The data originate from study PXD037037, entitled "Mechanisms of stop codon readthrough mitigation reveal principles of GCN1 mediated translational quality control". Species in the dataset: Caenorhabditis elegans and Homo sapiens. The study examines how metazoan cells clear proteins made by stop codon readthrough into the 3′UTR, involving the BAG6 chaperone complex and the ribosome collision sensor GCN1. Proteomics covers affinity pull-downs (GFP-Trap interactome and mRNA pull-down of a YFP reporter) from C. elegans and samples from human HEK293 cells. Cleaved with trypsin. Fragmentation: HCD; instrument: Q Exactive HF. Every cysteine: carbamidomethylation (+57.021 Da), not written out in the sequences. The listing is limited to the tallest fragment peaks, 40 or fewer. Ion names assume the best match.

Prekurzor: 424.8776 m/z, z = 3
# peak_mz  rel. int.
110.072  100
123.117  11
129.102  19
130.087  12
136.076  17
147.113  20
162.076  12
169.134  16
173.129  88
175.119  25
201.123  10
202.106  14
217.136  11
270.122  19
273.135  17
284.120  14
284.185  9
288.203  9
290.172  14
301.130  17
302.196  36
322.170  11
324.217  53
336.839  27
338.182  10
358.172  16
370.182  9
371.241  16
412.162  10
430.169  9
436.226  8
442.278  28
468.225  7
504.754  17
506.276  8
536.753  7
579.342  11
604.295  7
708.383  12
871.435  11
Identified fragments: H immonium = 110.072, Y immonium = 136.076, a2 = 173.129, y1 = 175.119, b2 = 201.123, y2 = 288.203, y5-CH4SO^2+ = 290.172, y5^2+ = 322.170, b3 = 338.182, y8^3+ = 358.172, y3-CH4SO = 371.241, internal HYE-H2O = 412.162, internal HYE = 430.169, y7-CH4SO^2+ = 436.226, y4-CH4SO = 442.278, y7^2+ = 468.225, y8-CH4SO^2+ = 504.754, y4 = 506.276, y8^2+ = 536.753, y6-CH4SO = 708.383
Peptide call: SLHYEHAM[Oxidation]IR
Estimated probability: 0.99
Monoisotopic mass: 1271.6081 Da; Mass error: +2.3 ppm; Matched intensity: 55%; Bond coverage: 6 of 9; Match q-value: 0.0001; Order not fixed by the main ion series: S1-L2, Y4-E5, A7-M8